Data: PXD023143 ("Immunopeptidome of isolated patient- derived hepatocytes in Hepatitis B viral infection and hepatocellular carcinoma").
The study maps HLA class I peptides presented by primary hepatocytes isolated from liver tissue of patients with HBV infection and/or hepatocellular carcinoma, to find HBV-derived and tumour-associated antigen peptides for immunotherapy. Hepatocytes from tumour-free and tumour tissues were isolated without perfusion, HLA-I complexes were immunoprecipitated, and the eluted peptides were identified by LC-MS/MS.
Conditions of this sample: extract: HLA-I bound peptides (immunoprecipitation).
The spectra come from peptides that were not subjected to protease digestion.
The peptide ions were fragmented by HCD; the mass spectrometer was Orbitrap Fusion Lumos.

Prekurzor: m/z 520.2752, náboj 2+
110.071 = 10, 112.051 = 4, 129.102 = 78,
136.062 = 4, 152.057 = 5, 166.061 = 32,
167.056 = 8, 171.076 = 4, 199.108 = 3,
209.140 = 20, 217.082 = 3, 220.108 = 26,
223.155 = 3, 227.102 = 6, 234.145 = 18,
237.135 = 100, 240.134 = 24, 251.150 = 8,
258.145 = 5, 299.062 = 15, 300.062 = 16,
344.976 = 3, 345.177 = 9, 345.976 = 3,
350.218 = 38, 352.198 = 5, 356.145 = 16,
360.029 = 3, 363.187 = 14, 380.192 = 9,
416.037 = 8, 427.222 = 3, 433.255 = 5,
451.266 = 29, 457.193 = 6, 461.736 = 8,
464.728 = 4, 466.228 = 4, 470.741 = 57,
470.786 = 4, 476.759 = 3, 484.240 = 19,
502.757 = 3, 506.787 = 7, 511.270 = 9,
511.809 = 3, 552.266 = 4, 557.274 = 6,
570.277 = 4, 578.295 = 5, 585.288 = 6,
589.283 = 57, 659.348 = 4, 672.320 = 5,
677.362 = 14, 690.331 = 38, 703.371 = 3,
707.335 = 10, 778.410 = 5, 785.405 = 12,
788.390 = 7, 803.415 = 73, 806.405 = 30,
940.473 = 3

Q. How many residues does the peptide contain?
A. The peptide has 9 residues.

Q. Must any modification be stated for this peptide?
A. No, none.

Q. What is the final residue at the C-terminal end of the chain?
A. Serine, i.e. S.

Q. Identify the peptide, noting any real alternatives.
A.
1. VHLTPEEKS (confidence 0.99)

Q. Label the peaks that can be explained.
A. 110.071 = H immonium; 199.108 = int(TP); 209.140 = a2; 223.155 = int(HL-CO); 227.102 = int(PE); 234.145 = y2; 237.135 = b2; 240.134 = int(EK-H2O); 251.150 = int(HL); 258.145 = int(EK); 345.177 = y3-H2O; 350.218 = b3; 352.198 = int(HLT); 356.145 = int(PEE); 363.187 = y3; 433.255 = b4-H2O; 451.266 = b4; 457.193 = int(TPEE); 461.736 = y8-H2O^2; 470.741 = y8^2; 484.240 = int(PEEK); 511.270 = p-H2O^2; 589.283 = y5; 659.348 = b6-H2O; 672.320 = y6-H2O; 677.362 = b6; 690.331 = y6; 778.410 = a7; 785.405 = y7-H2O; 788.390 = b7-H2O; 803.415 = y7; 806.405 = b7; 940.473 = y8

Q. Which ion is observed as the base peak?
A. For m/z 237.135, the assignment is b2: the first 2 residues (VH), charge 1+.